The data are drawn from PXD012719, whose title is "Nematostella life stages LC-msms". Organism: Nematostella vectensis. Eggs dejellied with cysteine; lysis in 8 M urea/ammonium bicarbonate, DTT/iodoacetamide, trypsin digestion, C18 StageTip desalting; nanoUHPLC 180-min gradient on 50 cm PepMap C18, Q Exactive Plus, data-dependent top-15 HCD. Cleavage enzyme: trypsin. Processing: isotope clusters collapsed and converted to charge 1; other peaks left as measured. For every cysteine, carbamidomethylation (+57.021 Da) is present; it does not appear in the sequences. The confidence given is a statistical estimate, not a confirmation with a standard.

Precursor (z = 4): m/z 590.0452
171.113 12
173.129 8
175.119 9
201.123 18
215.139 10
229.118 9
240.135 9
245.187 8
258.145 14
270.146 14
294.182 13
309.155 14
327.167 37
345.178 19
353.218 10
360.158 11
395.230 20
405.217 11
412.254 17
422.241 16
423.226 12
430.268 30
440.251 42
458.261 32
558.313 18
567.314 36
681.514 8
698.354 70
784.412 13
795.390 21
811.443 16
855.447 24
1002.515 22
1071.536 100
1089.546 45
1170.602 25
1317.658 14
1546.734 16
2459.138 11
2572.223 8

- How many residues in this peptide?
  Residues: 21.

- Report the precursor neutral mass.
  The value is 2356.152 Da, the product of (m/z − 1.00728) and 4.

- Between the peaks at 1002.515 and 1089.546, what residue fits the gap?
  Between the peaks lies a gap of 87.031, matching serine (S), for which the residue mass is 87.032.

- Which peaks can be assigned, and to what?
  294.182 (y2); 395.230 (y3); 567.314 (y5); 698.354 (y6); 811.443 (y7); 171.113 (b2); 558.313 (b5); 784.412 (b7); 855.447 (b8); 1002.515 (b9); 1089.546 (b10); 1317.658 (b12); 1546.734 (b14); 1071.536 (b10-H2O); 1170.602 (b11-H2O); 201.123 (VE-CO internal); 229.118 (VE internal); 360.158 (DLM internal)

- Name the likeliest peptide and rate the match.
  - AVHLHPEAFSVENDLMTATFK - 99%

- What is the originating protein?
  Long-chain-fatty-acid--CoA ligase (NEMVEDRAFT_v1g162278, A7RSR3), residues 623 to 643 (shared; other genes: 1).